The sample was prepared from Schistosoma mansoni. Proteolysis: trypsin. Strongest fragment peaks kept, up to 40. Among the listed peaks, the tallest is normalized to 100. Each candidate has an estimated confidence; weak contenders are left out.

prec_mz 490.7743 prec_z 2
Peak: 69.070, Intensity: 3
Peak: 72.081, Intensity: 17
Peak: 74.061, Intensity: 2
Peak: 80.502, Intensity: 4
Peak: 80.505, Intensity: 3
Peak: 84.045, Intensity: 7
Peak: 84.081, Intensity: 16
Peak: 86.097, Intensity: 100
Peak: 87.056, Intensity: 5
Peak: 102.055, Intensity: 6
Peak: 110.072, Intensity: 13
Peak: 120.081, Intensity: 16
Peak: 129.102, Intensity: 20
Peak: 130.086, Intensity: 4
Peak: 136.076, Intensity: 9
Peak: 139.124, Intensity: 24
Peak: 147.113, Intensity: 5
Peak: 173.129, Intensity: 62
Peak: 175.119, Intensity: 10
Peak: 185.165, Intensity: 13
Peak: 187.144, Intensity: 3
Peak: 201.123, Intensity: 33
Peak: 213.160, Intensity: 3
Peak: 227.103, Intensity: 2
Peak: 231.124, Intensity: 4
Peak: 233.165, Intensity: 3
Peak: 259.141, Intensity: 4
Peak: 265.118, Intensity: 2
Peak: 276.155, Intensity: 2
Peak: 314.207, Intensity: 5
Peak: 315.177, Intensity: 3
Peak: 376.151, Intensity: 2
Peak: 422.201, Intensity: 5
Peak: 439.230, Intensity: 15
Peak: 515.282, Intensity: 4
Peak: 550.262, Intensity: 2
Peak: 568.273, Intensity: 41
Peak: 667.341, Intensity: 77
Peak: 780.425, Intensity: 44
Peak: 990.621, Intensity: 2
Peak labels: imm. V (72.081), imm. T (74.061), imm. E-H2O (84.045), imm. L/I (86.097), imm. E (102.055), imm. Y (136.076), a2 (173.129), y1 (175.119), int IV-CO (185.165), b2 (201.123), int IV (213.160), y2-NH3 (259.141), int YT (265.118), b3 (314.207), y3-NH3 (422.201), y3 (439.230), y4-H2O (550.262), y4 (568.273), y5 (667.341), y6 (780.425)
Ranked matches:
- SLIVEYTR - almost certain
Modified residues: none
Calculated mass: 979.5338 Da
Precursor error: +0.2 ppm
Matched intensity: 77%
Backbone bonds with an ion: 5 of 7
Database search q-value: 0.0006
From protein: Mannosyl-oligosaccharide glucosidase (A0A3Q0KDF2)
Location: 650-657
Species: Schistosoma mansoni
Order taken from the database: S1-L2, Y6-T7